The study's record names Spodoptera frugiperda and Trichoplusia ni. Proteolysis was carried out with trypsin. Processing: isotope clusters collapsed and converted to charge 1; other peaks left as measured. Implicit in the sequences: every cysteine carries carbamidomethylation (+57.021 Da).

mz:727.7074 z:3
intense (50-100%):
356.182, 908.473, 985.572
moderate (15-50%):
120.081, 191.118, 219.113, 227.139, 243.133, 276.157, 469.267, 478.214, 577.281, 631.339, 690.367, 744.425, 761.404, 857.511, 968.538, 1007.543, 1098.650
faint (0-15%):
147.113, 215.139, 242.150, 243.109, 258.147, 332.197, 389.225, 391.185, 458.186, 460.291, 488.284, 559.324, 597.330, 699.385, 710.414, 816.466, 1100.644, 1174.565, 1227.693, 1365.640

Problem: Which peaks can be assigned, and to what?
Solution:
mz,ion
147.113,y1
276.157,y2
391.185,y3
478.214,y4
577.281,y5
690.367,y6
761.404,y7
908.473,y8
1007.543,y9
1365.640,y12
219.113,b2
332.197,b3
488.284,b5
559.324,b6
816.466,b9
1174.565,b12
258.147,y2-18
699.385,b8-18
191.118,a2
460.291,a5
458.186,int. VDDQ
120.081,immonium F

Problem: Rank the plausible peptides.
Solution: AFLGVASAVDDQVFAIVSDEK (prob. 99%)

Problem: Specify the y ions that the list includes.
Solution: y1, y2, y3, y4, y5, y6, y7, y8, y9 and y12.

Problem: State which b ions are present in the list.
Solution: b2, b3, b5, b6, b9 and b12.

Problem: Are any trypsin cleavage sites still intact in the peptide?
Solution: Count: 0.